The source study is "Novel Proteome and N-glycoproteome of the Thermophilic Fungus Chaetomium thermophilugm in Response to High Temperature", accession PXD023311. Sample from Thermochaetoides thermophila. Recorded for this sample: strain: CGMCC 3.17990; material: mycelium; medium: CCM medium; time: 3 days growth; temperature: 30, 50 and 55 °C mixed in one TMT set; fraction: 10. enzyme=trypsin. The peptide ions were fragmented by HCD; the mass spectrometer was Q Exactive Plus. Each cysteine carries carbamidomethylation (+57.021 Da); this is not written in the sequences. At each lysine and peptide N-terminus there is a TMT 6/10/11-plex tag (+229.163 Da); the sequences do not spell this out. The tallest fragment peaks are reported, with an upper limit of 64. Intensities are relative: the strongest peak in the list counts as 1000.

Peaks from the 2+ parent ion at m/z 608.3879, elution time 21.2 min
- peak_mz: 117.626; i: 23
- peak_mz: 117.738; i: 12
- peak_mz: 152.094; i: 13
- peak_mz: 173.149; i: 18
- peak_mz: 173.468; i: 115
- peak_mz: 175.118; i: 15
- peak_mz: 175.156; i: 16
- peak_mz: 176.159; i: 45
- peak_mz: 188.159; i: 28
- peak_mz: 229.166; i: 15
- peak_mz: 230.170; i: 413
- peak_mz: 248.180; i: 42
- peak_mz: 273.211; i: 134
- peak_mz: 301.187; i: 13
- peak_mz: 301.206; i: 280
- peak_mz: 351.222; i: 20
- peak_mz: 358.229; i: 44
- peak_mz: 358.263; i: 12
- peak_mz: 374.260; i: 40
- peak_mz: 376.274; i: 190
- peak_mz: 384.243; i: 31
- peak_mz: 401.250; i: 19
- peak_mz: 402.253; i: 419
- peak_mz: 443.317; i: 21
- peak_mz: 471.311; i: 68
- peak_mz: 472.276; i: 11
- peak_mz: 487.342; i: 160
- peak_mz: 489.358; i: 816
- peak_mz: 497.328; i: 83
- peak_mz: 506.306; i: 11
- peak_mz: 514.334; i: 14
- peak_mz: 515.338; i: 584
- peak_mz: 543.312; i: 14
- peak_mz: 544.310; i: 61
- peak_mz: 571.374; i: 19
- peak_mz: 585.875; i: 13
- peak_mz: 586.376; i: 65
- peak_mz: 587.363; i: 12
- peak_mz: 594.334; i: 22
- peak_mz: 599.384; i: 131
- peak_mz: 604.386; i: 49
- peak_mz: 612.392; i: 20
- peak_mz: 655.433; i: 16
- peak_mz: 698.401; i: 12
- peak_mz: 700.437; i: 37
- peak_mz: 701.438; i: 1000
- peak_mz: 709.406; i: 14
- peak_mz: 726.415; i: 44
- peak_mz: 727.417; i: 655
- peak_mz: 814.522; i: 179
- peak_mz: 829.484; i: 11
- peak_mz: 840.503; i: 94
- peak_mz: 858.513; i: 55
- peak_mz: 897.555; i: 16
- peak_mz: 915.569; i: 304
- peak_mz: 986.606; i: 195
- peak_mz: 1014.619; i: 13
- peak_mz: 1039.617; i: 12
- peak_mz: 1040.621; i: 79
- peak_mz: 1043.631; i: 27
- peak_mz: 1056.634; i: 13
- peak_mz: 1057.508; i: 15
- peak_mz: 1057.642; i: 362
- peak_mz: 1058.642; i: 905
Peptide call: ATLPDLK, secure, 99%
Elemental formula: C50[13C]8H100N10[15N]2O15; Calculated monoisotopic mass: 1214.7640 Da; Error: -2.3 ppm; Backbone bonds with an ion: 6 of 6; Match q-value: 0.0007; Taxon: Chaetomium thermophilum; Neutral mass: 1214.761 Da; Residues the ladder does not order: none
Ions assigned:
- peak_mz: 117.626; i: 23; assignment: ?
- peak_mz: 117.738; i: 12; assignment: ?
- peak_mz: 152.094; i: 13; assignment: ?
- peak_mz: 173.149; i: 18; assignment: ?
- peak_mz: 173.468; i: 115; assignment: ?
- peak_mz: 175.118; i: 15; assignment: ?
- peak_mz: 175.156; i: 16; assignment: ?
- peak_mz: 176.159; i: 45; assignment: ?
- peak_mz: 188.159; i: 28; assignment: ?
- peak_mz: 229.166; i: 15; assignment: ?
- peak_mz: 230.170; i: 413; assignment: intact tag
- peak_mz: 248.180; i: 42; assignment: ?
- peak_mz: 273.211; i: 134; assignment: a1
- peak_mz: 301.187; i: 13; assignment: ?
- peak_mz: 301.206; i: 280; assignment: b1
- peak_mz: 351.222; i: 20; assignment: y4^2+
- peak_mz: 358.229; i: 44; assignment: ?
- peak_mz: 358.263; i: 12; assignment: y1-H2O
- peak_mz: 374.260; i: 40; assignment: a2
- peak_mz: 376.274; i: 190; assignment: y1
- peak_mz: 384.243; i: 31; assignment: b2-H2O
- peak_mz: 401.250; i: 19; assignment: ?
- peak_mz: 402.253; i: 419; assignment: b2
- peak_mz: 443.317; i: 21; assignment: ?
- peak_mz: 471.311; i: 68; assignment: ?
- peak_mz: 472.276; i: 11; assignment: ?
- peak_mz: 487.342; i: 160; assignment: a3
- peak_mz: 489.358; i: 816; assignment: y2
- peak_mz: 497.328; i: 83; assignment: b3-H2O
- peak_mz: 506.306; i: 11; assignment: ?
- peak_mz: 514.334; i: 14; assignment: ?
- peak_mz: 515.338; i: 584; assignment: b3
- peak_mz: 543.312; i: 14; assignment: ?
- peak_mz: 544.310; i: 61; assignment: ?
- peak_mz: 571.374; i: 19; assignment: ?
- peak_mz: 585.875; i: 13; assignment: ?
- peak_mz: 586.376; i: 65; assignment: y3-H2O
- peak_mz: 587.363; i: 12; assignment: y3-NH3
- peak_mz: 594.334; i: 22; assignment: ?
- peak_mz: 599.384; i: 131; assignment: precursor-H2O^2+
- peak_mz: 604.386; i: 49; assignment: y3
- peak_mz: 612.392; i: 20; assignment: b4
- peak_mz: 655.433; i: 16; assignment: ?
- peak_mz: 698.401; i: 12; assignment: ?
- peak_mz: 700.437; i: 37; assignment: ?
- peak_mz: 701.438; i: 1000; assignment: y4
- peak_mz: 709.406; i: 14; assignment: b5-H2O
- peak_mz: 726.415; i: 44; assignment: ?
- peak_mz: 727.417; i: 655; assignment: b5
- peak_mz: 814.522; i: 179; assignment: y5
- peak_mz: 829.484; i: 11; assignment: ?
- peak_mz: 840.503; i: 94; assignment: b6
- peak_mz: 858.513; i: 55; assignment: ?
- peak_mz: 897.555; i: 16; assignment: y6-H2O
- peak_mz: 915.569; i: 304; assignment: y6
- peak_mz: 986.606; i: 195; assignment: ?
- peak_mz: 1014.619; i: 13; assignment: ?
- peak_mz: 1039.617; i: 12; assignment: ?
- peak_mz: 1040.621; i: 79; assignment: ?
- peak_mz: 1043.631; i: 27; assignment: ?
- peak_mz: 1056.634; i: 13; assignment: ?
- peak_mz: 1057.508; i: 15; assignment: ?
- peak_mz: 1057.642; i: 362; assignment: ?
- peak_mz: 1058.642; i: 905; assignment: ?